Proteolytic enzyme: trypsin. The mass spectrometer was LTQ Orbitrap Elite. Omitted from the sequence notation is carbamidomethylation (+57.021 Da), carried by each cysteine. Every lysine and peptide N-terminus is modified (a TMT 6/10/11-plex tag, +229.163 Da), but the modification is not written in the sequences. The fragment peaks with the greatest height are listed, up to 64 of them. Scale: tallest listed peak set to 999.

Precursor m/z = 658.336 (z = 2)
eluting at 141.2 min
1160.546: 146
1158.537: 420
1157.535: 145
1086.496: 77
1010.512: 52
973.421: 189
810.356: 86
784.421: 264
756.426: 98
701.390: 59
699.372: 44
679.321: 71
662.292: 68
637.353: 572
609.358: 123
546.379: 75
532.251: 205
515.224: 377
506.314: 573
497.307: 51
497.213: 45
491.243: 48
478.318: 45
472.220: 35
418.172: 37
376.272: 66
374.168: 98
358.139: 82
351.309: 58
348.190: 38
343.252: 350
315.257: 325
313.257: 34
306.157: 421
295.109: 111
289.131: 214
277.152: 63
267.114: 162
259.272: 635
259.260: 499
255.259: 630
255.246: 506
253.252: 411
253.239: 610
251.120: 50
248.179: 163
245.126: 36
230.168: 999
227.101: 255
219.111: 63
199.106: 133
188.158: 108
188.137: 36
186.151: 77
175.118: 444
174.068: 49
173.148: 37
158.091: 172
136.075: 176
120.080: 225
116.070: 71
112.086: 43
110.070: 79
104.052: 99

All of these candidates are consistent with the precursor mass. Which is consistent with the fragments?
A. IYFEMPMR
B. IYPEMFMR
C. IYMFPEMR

Option C: IYMFPEMR. The b and y ion matches total 7 for A, 7 for B and 11 for C.

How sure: secure, 99%
Assigned peaks:
  104.05 Imm-M
  112.09 Imm-R-17
  120.08 Imm-F
  136.08 Imm-Y
  158.09 y1-17
  175.12 y1
  199.11 internal PE-28
  227.10 internal PE
  230.17 whole tag
  245.13 internal FP
  267.11 internal YM-28
  289.13 y2-17
  295.11 internal YM
  306.16 y2
  315.26 a1
  343.25 b1
  358.14 internal PEM
  374.17 internal FPE
  418.17 y3-17
  478.32 a2
  506.31 b2
  515.22 y4-17
  532.25 y4
  609.36 a3
  637.35 b3
  662.29 y5-17
  679.32 y5
  756.43 a4
  784.42 b4
  810.36 y6
  973.42 y7
  1010.51 b6